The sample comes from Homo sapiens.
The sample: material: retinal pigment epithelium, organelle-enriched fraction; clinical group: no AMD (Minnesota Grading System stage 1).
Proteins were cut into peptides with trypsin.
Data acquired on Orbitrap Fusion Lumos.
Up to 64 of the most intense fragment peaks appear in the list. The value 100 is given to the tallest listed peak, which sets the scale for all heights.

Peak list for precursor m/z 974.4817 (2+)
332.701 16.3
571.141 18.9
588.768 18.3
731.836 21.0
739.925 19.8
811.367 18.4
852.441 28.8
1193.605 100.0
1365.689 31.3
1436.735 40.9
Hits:
1. DEPAVATAPPGRPQEMGPK | 60%
Assignments: y11 = 1193.605 | y13 = 1365.689 | y14 = 1436.735 | y17²⁺ = 852.441